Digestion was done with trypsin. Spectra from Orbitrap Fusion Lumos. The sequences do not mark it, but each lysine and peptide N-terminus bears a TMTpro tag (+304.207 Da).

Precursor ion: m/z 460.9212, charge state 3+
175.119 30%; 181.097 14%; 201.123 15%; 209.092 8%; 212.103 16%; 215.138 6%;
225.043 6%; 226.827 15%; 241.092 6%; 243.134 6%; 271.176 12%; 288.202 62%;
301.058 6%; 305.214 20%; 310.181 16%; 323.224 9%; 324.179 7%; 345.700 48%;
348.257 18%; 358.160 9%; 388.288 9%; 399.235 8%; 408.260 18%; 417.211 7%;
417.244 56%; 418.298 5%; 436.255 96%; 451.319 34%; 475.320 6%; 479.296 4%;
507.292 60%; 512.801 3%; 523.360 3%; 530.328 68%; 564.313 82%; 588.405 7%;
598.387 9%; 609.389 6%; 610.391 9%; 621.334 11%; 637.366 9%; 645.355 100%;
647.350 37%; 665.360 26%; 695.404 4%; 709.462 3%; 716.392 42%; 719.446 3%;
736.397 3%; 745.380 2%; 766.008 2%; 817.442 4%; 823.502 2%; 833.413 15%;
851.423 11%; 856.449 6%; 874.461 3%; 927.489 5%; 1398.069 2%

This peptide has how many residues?
Residues: 10.

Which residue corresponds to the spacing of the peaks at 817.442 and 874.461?
A gap of 57.019 fits glycine (G), residue mass 57.021.

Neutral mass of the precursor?
The expression (m/z − 1.00728) × 3 evaluates to 1379.742 Da.

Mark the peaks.
175.12 (y1), 215.14 (int(IE-28)), 243.13 (int(IE)), 271.18 (y2-17), 288.20 (y2), 305.21 (intact tag), 358.16 (int(DIE)), 399.24 (y3-18), 408.26 (a1), 417.24 (y3), 436.26 (b1), 479.30 (a2), 507.29 (b2), 530.33 (y4), 564.31 (b3), 637.37 (a4), 645.36 (y5), 647.35 (b4-18), 665.36 (b4), 716.39 (y6), 736.40 (b5), 817.44 (y7), 833.41 (b6-18), 851.42 (b6), 856.45 (y8-18), 874.46 (y8), 927.49 (y9-18)

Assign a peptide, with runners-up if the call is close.
MAGTADIEIR
Match confidence: 99%
Runners-up: none close

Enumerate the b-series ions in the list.
b1, b2, b3, b4, b5 and b6.

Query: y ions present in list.
y1, y2, y3, y4, y5, y6, y7 and y8.